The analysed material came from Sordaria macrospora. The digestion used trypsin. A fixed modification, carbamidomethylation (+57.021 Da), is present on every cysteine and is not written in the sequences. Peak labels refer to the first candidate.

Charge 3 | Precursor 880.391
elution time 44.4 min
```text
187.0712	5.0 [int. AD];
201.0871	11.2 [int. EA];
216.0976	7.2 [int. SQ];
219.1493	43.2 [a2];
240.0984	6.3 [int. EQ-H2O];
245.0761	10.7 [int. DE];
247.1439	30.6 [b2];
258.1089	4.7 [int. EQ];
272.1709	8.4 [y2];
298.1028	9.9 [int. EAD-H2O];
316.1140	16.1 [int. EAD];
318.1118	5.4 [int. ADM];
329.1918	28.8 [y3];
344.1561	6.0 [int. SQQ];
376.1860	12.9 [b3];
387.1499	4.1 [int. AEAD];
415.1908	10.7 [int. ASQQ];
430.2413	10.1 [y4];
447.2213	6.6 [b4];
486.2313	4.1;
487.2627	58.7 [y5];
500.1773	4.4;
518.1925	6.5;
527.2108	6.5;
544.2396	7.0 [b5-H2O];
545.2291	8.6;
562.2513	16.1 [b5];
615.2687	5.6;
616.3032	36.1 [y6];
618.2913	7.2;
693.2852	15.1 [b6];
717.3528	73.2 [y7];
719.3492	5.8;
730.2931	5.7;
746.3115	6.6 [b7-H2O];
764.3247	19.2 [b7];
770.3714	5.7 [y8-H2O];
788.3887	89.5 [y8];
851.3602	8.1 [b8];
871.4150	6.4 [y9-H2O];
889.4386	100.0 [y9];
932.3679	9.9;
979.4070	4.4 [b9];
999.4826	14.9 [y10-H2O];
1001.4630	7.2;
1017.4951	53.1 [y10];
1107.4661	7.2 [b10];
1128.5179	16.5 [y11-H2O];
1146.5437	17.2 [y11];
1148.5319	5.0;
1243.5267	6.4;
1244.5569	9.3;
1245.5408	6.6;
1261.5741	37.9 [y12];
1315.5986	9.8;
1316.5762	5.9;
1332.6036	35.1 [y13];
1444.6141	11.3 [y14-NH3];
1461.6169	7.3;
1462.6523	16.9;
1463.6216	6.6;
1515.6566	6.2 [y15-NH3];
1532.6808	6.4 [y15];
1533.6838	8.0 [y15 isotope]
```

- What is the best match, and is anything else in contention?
  FVEADMASQQAEADEQTATEGTGPR, probability 99%

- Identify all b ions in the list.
  b2, b3, b4, b5, b6, b7, b8, b9 and b10.

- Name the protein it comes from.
  polynucleotide adenylyltransferase (SMACR_01794, A0A8S9A3G2), residues 405 to 429.